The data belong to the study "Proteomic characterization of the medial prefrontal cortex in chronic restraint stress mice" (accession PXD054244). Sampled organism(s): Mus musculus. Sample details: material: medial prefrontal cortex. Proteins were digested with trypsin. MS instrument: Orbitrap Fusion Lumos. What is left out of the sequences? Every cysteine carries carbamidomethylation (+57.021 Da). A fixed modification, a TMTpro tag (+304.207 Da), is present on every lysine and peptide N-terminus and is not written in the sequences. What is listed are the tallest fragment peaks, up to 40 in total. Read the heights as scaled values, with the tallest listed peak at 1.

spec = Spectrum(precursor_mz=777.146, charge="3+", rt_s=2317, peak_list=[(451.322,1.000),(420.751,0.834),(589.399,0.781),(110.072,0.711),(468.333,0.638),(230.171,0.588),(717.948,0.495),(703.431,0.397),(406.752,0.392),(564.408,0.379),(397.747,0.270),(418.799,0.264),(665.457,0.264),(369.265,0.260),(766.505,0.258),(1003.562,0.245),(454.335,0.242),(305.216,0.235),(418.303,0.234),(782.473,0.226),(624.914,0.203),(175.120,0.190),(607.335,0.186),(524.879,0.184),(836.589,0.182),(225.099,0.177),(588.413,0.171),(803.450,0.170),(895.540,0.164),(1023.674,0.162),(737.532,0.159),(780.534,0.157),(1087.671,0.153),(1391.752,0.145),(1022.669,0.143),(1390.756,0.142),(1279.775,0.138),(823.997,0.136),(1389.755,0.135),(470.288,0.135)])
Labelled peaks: 451.322 = y1 | 564.408 = y2 | 665.457 = y3 | 766.505 = y4 | 895.540 = y5 | 737.532 = b1 | 369.265 = b1++ | 836.589 = b2 | 418.799 = b2++ | 468.333 = b3++ | 524.879 = b4++ | 589.399 = b5++ | 624.914 = b6++ | 717.948 = b8++ | 782.473 = b9++ | 823.997 = b10-H2O++ | 305.216 = cleaved tag
Call: KVVLEAADETTLK
Conf.: 99%
Calculated monoisotopic mass: 2328.4086 Da
Intensity explained: 49%
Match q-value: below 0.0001